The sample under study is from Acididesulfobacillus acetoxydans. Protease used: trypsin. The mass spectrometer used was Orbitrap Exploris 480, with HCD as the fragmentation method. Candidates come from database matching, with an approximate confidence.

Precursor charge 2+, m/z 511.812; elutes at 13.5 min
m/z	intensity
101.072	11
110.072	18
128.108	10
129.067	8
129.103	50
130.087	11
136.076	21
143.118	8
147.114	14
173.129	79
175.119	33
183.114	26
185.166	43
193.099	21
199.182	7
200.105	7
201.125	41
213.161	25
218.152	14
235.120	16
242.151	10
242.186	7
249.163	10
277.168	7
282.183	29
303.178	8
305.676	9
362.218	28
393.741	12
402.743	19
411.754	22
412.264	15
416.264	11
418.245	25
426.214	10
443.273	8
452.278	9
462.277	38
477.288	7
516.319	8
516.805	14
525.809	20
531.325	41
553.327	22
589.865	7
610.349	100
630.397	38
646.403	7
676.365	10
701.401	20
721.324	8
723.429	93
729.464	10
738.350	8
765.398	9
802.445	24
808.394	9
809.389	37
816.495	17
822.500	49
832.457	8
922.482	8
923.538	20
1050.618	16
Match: VTVLGHLQR
Match confidence: 99%
Elemental formula: C45H79N15O12; Calculated mass: 1021.6033 Da; Intensity explained: 53%; Bond coverage: 8 of 8; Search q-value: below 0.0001; Observed mass: 1021.609 Da; Order taken from the database: none
Fragment annotation: 101.072 (Imm-Q), 110.072 (Imm-H), 173.129 (a2), 175.119 (y1), 183.114 (b2-18), 185.166 (VL-28 internal), 201.125 (b2), 213.161 (VL internal), 277.168 (y4(2+)), 282.183 (b3-18), 303.178 (y2), 305.676 (y5(2+)), 362.218 (y6(2+)), 411.754 (y7(2+)), 416.264 (y3), 462.277 (y8(2+)), 553.327 (y4), 610.349 (y5), 723.429 (y6), 822.500 (y7), 923.538 (y8)
Apparently also in the isolation window: AGIIKPHSVVITAAR [z=3] - 129.067 (b2), 242.151 (b3), 418.245 (y4), 531.325 (y5), 630.397 (y6), 729.464 (y7), 816.495 (y8)